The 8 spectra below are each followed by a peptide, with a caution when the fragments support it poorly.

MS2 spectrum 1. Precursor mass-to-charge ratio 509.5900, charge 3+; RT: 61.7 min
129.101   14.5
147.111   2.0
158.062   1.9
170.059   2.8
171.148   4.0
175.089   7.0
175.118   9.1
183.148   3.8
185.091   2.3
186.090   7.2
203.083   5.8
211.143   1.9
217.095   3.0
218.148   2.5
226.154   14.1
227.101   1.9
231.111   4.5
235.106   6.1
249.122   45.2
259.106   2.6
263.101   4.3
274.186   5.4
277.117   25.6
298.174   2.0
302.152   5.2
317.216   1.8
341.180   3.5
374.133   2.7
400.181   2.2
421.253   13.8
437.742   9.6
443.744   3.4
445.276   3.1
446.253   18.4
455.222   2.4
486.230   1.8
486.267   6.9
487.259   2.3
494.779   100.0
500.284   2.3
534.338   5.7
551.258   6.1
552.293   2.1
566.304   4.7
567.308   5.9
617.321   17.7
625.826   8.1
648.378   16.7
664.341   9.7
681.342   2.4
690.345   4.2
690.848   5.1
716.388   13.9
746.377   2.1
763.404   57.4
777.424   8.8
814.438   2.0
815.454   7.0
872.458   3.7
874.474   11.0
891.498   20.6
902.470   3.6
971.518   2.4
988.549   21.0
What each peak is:
- y1 +R, 175.118
- y2 +V, 274.186
- y3 +F, 421.253
- y4 +L, 534.338
- y5 +N, 648.378
- y6 +D, 763.404
- y7 +K, 891.498
- y7(2+), 446.253
- y8 +P, 988.549
- y8(2+), 494.779
- y9(2+) +D, 552.293
- y10(2+) +F, 625.826
- y11(2+) +E, 690.345
- b2 +FE, 277.117
- y6-17, 746.377
- y7-17, 874.474
- y7-17(2+), 437.742
- y8-17, 971.518
- y8-17(2+), 486.267
- y11-18(2+), 681.342
- b2-18, 259.106
- a2, 249.122
- PK internal, 226.154
- FD-28 internal, 235.106
- FD internal, 263.101
- DPK internal, 341.180
- PKDN internal, 455.222
- y11(2+) iso1, 690.848
Possible sequences:
1. FEFDPKDNLFVR | almost certain
Bond coverage: 11 of 11
Termini: one end was not made by the enzyme

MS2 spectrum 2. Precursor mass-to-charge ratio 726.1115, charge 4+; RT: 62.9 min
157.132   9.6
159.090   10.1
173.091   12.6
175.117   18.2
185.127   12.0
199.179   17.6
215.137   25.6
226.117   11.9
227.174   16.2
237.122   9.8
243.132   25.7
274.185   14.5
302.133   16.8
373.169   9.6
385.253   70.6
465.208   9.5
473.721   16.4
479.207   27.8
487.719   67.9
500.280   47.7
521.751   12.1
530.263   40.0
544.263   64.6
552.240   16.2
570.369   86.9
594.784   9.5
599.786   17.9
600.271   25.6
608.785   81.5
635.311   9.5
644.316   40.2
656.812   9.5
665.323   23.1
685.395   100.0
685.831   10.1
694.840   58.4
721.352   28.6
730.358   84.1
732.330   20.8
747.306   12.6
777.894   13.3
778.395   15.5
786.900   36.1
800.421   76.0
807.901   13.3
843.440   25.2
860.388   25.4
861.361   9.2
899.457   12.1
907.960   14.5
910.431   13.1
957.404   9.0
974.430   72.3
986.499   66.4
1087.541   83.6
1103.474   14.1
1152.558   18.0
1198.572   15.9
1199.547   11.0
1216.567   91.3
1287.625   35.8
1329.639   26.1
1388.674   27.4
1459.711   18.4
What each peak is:
- y1 +R, 175.117
- y3 +PI, 385.253
- y5 +GK, 570.369
- y6 +N(+0.98), 685.395
- y7 +D, 800.421
- y8 +W, 986.499
- y9 +T, 1087.541
- y11 +AE, 1287.625
- y11(2+), 644.316
- y12 +T, 1388.674
- y12(2+), 694.840
- y13 +A, 1459.711
- y13(2+), 730.358
- y14(2+) +L, 786.900
- b2 +IA, 185.127
- b6, 732.330
- b7 +Q, 860.388
- b8 +N, 974.430
- b8(2+), 487.719
- b9(2+) +L, 544.263
- b10(2+) +E, 608.785
- b11 +L, 1329.639
- b11(2+), 665.323
- b14(2+) +LAT, 807.901
- y10-18, 1198.572
- y11-18(2+), 635.311
- y12-18(2+), 685.831
- y13-18(2+), 721.352
- y14-18(2+), 777.894
- y16-17(2+), 899.457
- b8-64, 910.431
- b8-17, 957.404
- b8-17(2+), 479.207
- b10-64, 1152.558
- b10-17(2+), 600.271
- b11-17(2+), 656.812
- a2, 157.132
- AT internal, 173.091
- LL-28 internal, 199.179
- LE-28 internal, 215.137
- LL internal, 227.174
- LE internal, 243.132
- TAE internal, 302.133
- ATAE internal, 373.169
- imm. W, 159.090
- y14-18(2+) iso1, 778.395
Possible sequences:
1. IADRM(+15.99)EQNLELLATAETWDN(+0.98)GKPIR | almost certain
Bond coverage: 17 of 24

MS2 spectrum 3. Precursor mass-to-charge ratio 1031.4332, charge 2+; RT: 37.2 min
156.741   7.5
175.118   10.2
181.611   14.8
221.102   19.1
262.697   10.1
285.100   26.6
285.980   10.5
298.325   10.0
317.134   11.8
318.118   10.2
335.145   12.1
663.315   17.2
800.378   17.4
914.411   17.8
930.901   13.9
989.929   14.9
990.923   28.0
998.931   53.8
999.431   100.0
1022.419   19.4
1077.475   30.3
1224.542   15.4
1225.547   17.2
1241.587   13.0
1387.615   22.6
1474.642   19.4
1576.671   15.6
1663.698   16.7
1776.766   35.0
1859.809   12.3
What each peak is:
- y1 +R, 175.118
- y5, 663.315
- y6 +H, 800.378
- y7 +N, 914.411
- y8 +Y, 1077.475
- y9 +F, 1224.542
- y10 +Y, 1387.615
- y11 +S, 1474.642
- y14 +NST, 1776.766
- b2 +HM(+15.99), 285.100
- y15-64, 1859.809
- b2-64, 221.102
- b3-64, 335.145
- prec-64(2+), 998.931
- prec-17(2+), 1022.419
- prec-64(2+) iso1, 999.431
- y9 iso1, 1225.547
Possible sequences:
1. HM(+15.99)NSTSYFYNHSSQWR at M+1 | highly likely
Bond coverage: 9 of 15

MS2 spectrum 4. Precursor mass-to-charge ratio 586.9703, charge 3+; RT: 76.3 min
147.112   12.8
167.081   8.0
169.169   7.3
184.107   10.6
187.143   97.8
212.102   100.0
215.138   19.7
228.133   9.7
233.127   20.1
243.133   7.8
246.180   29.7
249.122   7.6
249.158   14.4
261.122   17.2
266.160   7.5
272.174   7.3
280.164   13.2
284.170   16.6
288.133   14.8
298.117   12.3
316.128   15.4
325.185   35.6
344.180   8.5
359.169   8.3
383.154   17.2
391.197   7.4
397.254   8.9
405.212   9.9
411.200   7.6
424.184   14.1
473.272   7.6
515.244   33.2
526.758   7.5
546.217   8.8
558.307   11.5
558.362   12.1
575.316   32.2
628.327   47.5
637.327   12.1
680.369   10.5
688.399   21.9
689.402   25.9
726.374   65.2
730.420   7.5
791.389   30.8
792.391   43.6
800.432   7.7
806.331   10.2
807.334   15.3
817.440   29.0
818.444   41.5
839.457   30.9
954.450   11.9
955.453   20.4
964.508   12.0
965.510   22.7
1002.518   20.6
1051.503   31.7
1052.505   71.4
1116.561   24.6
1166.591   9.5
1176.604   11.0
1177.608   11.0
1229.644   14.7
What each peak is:
- y1 +K, 147.112
- y2 +H, 284.170
- y3 +L, 397.254
- y6 +AT(+27.99)E, 726.374
- y7 +I, 839.457
- y8 +Y, 1002.518
- y9 +N, 1116.561
- y10 +L, 1229.644
- b2 +TI, 215.138
- b3 +E, 344.180
- y2-18, 266.160
- y5-18, 637.327
- a2, 187.143
- LNY internal, 391.197
Possible sequences:
1. TIEWLNYIAT(+27.99)ELHK | more likely than not
2. TLEWLNYIAT(+27.99)ELHK | less likely

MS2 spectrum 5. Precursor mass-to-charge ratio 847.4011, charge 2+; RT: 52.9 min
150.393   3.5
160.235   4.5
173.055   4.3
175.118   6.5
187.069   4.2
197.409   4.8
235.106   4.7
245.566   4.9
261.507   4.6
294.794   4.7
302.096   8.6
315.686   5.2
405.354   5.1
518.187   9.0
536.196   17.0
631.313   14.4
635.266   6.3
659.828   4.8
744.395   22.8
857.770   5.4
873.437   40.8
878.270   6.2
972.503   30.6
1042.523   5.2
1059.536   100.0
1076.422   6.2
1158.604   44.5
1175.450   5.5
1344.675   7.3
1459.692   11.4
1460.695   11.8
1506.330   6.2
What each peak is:
- y1 +R, 175.118
- y5, 631.313
- y6 +I, 744.395
- y7 +Q(+0.98), 873.437
- y8 +V, 972.503
- y9 +S, 1059.536
- y10 +V, 1158.604
- y12 +GE, 1344.675
- y13 +D, 1459.692
- b2 +FS, 235.106
- b5 +DGE, 536.196
- b6 +V, 635.266
- b5-18, 518.187
- DG internal, 173.055
- GE internal, 187.069
- DGE internal, 302.096
- y13 iso1, 1460.695
Possible sequences:
1. FSDGEVSVQ(+0.98)INENVR | almost certain
Bond coverage: 9 of 14

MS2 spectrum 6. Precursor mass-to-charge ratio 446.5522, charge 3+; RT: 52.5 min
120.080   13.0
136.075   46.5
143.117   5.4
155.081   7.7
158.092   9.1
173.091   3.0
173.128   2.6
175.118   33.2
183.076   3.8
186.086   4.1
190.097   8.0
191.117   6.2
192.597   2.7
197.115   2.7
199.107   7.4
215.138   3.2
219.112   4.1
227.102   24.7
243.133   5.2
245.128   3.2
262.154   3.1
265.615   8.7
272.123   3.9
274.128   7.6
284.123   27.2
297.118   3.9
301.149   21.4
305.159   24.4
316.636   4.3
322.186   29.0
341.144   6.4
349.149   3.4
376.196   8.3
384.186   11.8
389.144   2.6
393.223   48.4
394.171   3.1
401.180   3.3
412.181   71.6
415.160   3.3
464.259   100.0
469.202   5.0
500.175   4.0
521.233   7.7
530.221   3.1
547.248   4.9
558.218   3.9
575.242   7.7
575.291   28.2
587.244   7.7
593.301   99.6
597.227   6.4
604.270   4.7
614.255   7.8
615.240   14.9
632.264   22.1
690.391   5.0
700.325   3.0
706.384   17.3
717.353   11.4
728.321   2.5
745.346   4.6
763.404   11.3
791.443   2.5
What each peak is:
- y1 +R, 175.118
- y2 +F, 322.186
- y3 +A, 393.223
- y3(2+), 197.115
- y4 +A, 464.259
- y5 +E, 593.301
- y6 +L, 706.384
- y7 +G, 763.404
- b2 +PE, 227.102
- b3 +G, 284.123
- b4 +Q, 412.181
- b5 +Y, 575.242
- b6 +G, 632.264
- b7 +L, 745.346
- y1-17, 158.092
- y2-17, 305.159
- y3-17, 376.196
- y5-18, 575.291
- b4-18, 394.171
- b5-17, 558.218
- b6-18, 614.255
- b6-17, 615.240
- b7-17, 728.321
- a2, 199.107
- a4, 384.186
- a5, 547.248
- a6, 604.270
- a7, 717.353
- GQ internal, 186.086
- AF-28 internal, 191.117
- LE-28 internal, 215.138
- AF internal, 219.112
- LE internal, 243.133
- EAA internal, 272.123
- GQY internal, 349.149
- imm. F, 120.080
- imm. Y, 136.075
Possible sequences:
1. PEGQYGLEAAFR | almost certain
Bond coverage: 10 of 11
Termini: one end was not made by the enzyme

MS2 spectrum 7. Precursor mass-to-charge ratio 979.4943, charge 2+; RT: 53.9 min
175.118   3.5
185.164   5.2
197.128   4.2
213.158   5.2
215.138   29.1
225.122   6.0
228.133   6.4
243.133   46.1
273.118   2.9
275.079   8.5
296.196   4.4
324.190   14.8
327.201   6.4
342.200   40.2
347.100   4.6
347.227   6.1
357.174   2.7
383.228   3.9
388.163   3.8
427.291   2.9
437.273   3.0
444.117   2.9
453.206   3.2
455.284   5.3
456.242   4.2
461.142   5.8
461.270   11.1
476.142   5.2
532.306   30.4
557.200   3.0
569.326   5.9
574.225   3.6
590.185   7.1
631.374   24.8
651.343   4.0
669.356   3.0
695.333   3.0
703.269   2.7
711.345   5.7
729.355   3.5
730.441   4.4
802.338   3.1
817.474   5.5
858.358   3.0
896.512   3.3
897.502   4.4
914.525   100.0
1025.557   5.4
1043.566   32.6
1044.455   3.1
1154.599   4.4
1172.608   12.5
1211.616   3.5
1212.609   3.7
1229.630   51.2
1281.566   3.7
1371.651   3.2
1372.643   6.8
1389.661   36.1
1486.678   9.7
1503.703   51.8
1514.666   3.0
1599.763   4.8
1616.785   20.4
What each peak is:
- y3 +TVK, 347.227
- y4 +N, 461.270
- y5 +A, 532.306
- y6 +V, 631.374
- y7 +V, 730.441
- y8 +S, 817.474
- y9 +P, 914.525
- y10 +E, 1043.566
- y11 +E, 1172.608
- y12 +G, 1229.630
- y13 +C(+57.02), 1389.661
- y13(2+), 695.333
- y14 +N, 1503.703
- y15 +L, 1616.785
- b2 +Q(+0.98)I, 243.133
- b3 +V, 342.200
- b4 +L, 455.284
- b5 +N, 569.326
- b6 +C(+57.02), 729.355
- b9 +GEE, 1044.455
- y9-18, 896.512
- y9-17, 897.502
- y10-18, 1025.557
- y11-18, 1154.599
- y12-18, 1211.616
- y12-17, 1212.609
- y13-18, 1371.651
- y13-17, 1372.643
- y14-17, 1486.678
- y15-17, 1599.763
- b2-18, 225.122
- b3-18, 324.190
- b4-18, 437.273
- b6-18, 711.345
- a2, 215.138
- a4, 427.291
- IV-28 internal, 185.164
- IV internal, 213.158
- LN internal, 228.133
- NC(+57.02) internal, 275.079
- VLN internal, 327.201
- C(+57.02)GE internal, 347.100
- PSVV internal, 383.228
- LNC(+57.02) internal, 388.163
- NC(+57.02)GE internal, 461.142
- C(+57.02)GEE internal, 476.142
Possible sequences:
1. Q(+0.98)IVLNC(+57.02)GEEPSVVANTVK | almost certain
Bond coverage: 14 of 17

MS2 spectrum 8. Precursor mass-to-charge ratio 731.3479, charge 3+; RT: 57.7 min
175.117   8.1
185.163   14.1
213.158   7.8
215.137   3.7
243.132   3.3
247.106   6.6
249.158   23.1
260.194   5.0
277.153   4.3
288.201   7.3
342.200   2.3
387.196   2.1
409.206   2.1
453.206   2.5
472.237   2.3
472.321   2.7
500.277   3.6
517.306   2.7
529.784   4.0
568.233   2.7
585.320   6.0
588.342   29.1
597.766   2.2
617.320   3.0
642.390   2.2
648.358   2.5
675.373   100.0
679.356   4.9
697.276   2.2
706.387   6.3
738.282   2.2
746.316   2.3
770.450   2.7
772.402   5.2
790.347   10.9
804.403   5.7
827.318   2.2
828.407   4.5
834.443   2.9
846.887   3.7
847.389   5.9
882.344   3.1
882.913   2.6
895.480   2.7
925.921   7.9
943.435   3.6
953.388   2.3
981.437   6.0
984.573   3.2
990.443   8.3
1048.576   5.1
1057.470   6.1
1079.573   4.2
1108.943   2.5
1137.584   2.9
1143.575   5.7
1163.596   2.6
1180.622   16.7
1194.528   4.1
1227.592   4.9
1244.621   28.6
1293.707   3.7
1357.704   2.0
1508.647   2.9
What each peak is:
- y2 +LK, 260.194
- y4 +D(-18.01)D, 472.237
- y5 +I, 585.320
- y8 +GAD, 828.407
- y9 +D, 943.435
- y10 +N, 1057.470
- y11 +H, 1194.528
- y11(2+), 597.766
- y14 +NAE, 1508.647
- y15(2+) +A, 790.347
- y16(2+) +I, 846.887
- y18(2+) +SA, 925.921
- y19(2+) +E, 990.443
- b2 +VL, 213.158
- b3 +E, 342.200
- y14-17(2+), 746.316
- y19-18(2+), 981.437
- a2, 185.163
- y16(2+) iso1, 847.389
Possible sequences:
1. VLESAIANAEHNDGADID(-18.01)DLK | about even
2. VLESAIANAEHNDGADIDD(-18.01)LK | about even

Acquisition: Cleavage enzyme: trypsin. Fragmentation was carried out by HCD, with Orbitrap Fusion Lumos as the instrument.